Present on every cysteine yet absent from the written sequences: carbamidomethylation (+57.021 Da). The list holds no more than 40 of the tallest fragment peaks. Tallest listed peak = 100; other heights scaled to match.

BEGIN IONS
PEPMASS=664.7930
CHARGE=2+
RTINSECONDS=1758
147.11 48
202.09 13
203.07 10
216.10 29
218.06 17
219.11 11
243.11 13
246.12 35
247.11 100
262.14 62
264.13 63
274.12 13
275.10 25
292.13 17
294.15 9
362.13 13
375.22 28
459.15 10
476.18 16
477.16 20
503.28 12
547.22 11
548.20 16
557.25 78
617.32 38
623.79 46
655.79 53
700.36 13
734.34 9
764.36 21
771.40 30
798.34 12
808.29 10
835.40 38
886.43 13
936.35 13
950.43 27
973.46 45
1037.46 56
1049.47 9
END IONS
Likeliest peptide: QYSDAM[Oxidation]NQIDK (confidence 99%)
Molecular formula: C54H85N15O22S
Calculated monoisotopic mass: 1327.5714 Da
Error: +0.0 ppm
Share of listed intensity explained: 66%
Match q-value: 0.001
Source protein: Uncharacterized protein (EHI_188850, C4M2V2)
Residues: 32-42
Taxon: Entamoeba histolytica
Residues the ladder does not order: Q1-Y2
Peaks accounted for: [(147.11, "y1"), (262.14, "y2"), (375.22, "y3"), (503.28, "y4"), (617.32, "y5"), (764.36, "y6"), (835.40, "y7"), (950.43, "y8"), (1037.46, "y9"), (292.13, "b2"), (700.36, "y6-CH4SO"), (771.40, "y7-CH4SO"), (886.43, "y8-CH4SO"), (973.46, "y9-CH4SO"), (274.12, "b2-H2O"), (275.10, "b2-NH3"), (362.13, "b3-NH3"), (476.18, "b4-H2O"), (477.16, "b4-NH3"), (547.22, "b5-H2O"), (548.20, "b5-NH3"), (808.29, "b7-H2O"), (936.35, "b8-H2O"), (264.13, "a2"), (655.79, "prec-H2O(2+)"), (203.07, "internal SD"), (243.11, "internal NQ")]

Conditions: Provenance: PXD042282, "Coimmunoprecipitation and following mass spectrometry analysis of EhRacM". The origin of the sample is Entamoeba histolytica HM-1:IMSS. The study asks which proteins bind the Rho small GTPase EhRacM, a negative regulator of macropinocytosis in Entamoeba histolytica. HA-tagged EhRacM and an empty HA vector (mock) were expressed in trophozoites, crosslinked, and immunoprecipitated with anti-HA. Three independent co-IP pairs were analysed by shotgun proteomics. Experimental condition: strain: HM-1:IMSS; material: trophozoites; genotype: empty vector (pEhEx-HA mock); treatment: DSP crosslinking; medium: BIS medium; extract: anti-HA co-immunoprecipitation eluate. The sample was digested using trypsin. Analysis was carried out on Orbitrap Fusion Lumos.